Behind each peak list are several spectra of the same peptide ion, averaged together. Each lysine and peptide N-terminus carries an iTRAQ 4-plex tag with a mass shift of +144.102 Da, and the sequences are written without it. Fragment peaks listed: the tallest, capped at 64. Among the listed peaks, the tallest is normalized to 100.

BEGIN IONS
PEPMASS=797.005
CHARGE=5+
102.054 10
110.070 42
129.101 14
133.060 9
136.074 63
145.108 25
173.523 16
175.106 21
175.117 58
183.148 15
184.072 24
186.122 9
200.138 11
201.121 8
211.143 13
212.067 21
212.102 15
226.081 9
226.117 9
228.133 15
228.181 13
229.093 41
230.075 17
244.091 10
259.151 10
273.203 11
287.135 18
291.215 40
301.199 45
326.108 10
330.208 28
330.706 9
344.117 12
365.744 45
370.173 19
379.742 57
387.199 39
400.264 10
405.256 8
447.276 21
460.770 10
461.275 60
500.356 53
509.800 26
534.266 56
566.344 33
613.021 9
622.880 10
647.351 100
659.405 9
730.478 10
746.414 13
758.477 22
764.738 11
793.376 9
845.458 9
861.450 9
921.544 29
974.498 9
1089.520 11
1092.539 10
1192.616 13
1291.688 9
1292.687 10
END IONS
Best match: KQNVYPLLNNNNNNKNENNGYDNNVIFPDR
P(correct): 90%
Alternative assignments: none close
Modified residues: only the fixed ones; Molecular formula: C163[13C]9H266N51[15N]3O55
Peak assignments:
| m/z | ion |
|---|---|
| 647.351 | y5+ |
| 136.074 | Imm-Y |
| 461.275 | b5++ |
| 175.117 | y1+ |
| 379.742 | b4++ |
| 534.266 | y4+ |
| 229.093 | int. NN |
| 387.199 | y3+ |
| 566.344 | b7++ |
| 921.544 | b5+ |
| 330.208 | b3++ |
| 509.800 | b6++ |
| 145.108 | intact tag |
| 758.477 | b4+ |
| 370.173 | y3-NH3+ |
| 230.075 | int. DN |
| 228.133 | int. LN |
| 183.148 | int. PL-CO |
| 746.414 | y6+ |
| 211.143 | int. PL |
| 344.117 | int. DNN |
| 200.138 | int. LN-CO |
| 1089.520 | y9+ |
| 102.054 | Imm-E |
| 622.880 | b8++ |
| 244.091 | int. NE |
| 730.478 | a4+ |
| 226.081 | int. NE-H2O |
| 974.498 | y8+ |
| 330.706 | b3++ 13C |
| 659.405 | b3+ |

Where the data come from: Sample origin: Plasmodium falciparum. For these spectra the fragmentation method was HCD.